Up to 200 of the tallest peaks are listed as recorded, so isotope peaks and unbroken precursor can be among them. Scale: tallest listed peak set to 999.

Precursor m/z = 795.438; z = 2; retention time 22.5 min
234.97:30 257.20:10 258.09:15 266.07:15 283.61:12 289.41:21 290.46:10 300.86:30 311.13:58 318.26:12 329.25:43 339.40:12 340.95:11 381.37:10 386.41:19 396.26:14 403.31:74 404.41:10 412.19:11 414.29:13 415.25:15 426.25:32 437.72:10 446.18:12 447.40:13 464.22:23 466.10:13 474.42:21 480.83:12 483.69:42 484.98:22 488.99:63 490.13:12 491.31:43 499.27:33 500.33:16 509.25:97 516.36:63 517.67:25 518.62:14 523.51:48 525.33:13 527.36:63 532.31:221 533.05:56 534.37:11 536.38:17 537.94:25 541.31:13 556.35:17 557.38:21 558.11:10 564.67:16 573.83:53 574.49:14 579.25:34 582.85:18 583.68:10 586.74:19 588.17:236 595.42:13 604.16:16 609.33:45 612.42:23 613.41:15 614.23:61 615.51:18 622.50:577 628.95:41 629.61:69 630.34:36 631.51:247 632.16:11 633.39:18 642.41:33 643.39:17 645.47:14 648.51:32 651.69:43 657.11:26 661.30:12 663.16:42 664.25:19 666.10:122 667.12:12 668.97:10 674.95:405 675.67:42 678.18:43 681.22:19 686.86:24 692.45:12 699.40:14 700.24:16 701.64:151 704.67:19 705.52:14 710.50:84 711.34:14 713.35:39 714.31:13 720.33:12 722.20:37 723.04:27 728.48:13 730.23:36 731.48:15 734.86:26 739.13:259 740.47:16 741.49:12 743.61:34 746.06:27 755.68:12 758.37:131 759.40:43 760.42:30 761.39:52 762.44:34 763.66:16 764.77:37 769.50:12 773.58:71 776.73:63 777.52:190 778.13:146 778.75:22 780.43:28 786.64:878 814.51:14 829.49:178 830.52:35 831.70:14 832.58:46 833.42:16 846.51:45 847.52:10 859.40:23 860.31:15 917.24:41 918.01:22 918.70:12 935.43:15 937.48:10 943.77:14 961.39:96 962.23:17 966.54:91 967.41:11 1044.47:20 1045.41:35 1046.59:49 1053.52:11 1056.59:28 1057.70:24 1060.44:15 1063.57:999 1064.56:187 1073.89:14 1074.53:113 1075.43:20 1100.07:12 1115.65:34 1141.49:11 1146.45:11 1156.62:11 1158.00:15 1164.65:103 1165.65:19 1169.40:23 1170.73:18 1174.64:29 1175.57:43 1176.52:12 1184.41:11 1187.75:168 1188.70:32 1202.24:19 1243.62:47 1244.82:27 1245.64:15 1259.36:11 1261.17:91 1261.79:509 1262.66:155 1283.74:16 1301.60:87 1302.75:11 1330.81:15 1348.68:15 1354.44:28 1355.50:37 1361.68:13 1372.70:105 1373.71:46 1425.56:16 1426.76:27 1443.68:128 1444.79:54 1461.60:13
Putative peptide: IGASPTPHAEILNAAK
Probability correct: 0.99
Modifications: none
Molecular formula: C70H116N20O22
Monoisotopic mass: 1588.8573 Da
Intensity explained: 61%
Bond coverage: 15 of 15
Residues whose order the peaks leave open: none
Ion assignments:
* 311.13 = b4-H2O+
* 329.25 = b4+
* 403.31 = y4+
* 404.41 = y4+ isotope
* 426.25 = b5+
* 509.25 = b6-H2O+
* 516.36 = y5+
* 527.36 = b6+
* 532.31 = y10++
* 612.42 = y6-NH3+
* 622.50 = y12-H2O++
* 631.51 = y12++
* 674.95 = y13++
* 710.50 = y14++
* 739.13 = y15++
* 758.37 = y7+
* 759.40 = y7+ isotope
* 761.39 = b8+
* 786.64 = precursor-H2O++
* 829.49 = y8+
* 830.52 = y8+ isotope
* 961.39 = b10+
* 962.23 = b10+ isotope
* 966.54 = y9+
* 967.41 = y9+ isotope
* 1056.59 = b11-H2O+
* 1057.70 = b11-H2O+ isotope
* 1063.57 = y10+
* 1064.56 = y10+ isotope
* 1074.53 = b11+
* 1075.43 = b11+ isotope
* 1164.65 = y11+
* 1165.65 = y11+ isotope
* 1187.75 = b12+
* 1188.70 = b12+ isotope
* 1243.62 = y12-H2O+
* 1244.82 = y12-H2O+ isotope
* 1261.79 = y12+
* 1262.66 = y12+ isotope
* 1301.60 = b13+
* 1302.75 = b13+ isotope
* 1372.70 = b14+
* 1373.71 = b14+ isotope
* 1426.76 = b15-NH3+
* 1443.68 = b15+
* 1444.79 = b15+ isotope

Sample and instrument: The study covers Acetobacterium wieringae and Anaerotignum neopropionicum DSM 3847. Sample details: strain: Acetobacterium wieringae strain JM + Anaerotignum neopropionicum DSM 3847; material: cell pellet; treatment: carbon monoxide with 20 mM acetate; medium: basal medium with 1 mM formate, 0.1 g/L yeast extract, 20 mM acetate, CO/N2/CO2 (50:30:20) headspace; time: day 15; extract: SDS lysate, in-gel trypsin digest; fraction: gel slice 3. Digested with trypsin. The fragmentation method was CID, and the measurements were made on LTQ Orbitrap. Fragments were measured at unit resolution, so match them within 0.5 m/z.